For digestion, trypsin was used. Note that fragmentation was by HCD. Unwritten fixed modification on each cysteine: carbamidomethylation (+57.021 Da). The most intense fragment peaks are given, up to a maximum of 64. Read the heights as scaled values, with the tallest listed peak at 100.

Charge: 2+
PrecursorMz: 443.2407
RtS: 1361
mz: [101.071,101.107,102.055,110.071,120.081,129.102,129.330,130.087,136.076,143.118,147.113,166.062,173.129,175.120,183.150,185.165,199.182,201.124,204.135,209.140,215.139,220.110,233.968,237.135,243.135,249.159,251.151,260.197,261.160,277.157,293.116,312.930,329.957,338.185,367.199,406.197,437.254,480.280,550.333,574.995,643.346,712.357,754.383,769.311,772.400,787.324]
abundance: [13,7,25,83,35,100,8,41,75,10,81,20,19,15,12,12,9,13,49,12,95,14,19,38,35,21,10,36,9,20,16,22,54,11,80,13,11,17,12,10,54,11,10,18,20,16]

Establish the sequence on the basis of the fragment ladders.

The precursor ion (m/z 443.2407, charge 2+) has a neutral mass of 884.467 Da.

With water plus a proton (19.018) as the starting point, the y ladder from the C-terminus reads:
y1 147.113: +128.095 = K
y2 204.135: +57.022 = G
y3 367.199: +163.064 = Y
y4 480.280: +113.081 = L/I
y5 643.346: +163.066 = Y
How far from the last y ion to MH+? 242.13 = perhaps E + L/I, or K + N (order unknown)

b fragments, read from the N-terminus, starting with one proton (1.007):
b2 243.135: +242.128 = perhaps E + L/I, or K + N (order unknown)
b3 406.197: +163.062 = Y

Combined: <242.128>YLYGK. These steps give only the mass of each gap. Any L could be I.

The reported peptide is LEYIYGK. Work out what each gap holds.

242.128 Da is LE, whose residues add up to 242.127.
The peptide's calculated mass is 884.464 Da.

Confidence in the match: 0.99
Assigned peaks:
147.113  y1+
204.135  y2+
367.199  y3+
480.280  y4+
643.346  y5+
243.135  b2+
406.197  b3+
129.102  y1-H2O+
130.087  y1-NH3+
754.383  y6-H2O+
215.139  a2+
249.159  internal YI-CO
277.157  internal YI
293.116  internal EY
101.107  Imm-K
102.055  Imm-E
136.076  Imm-Y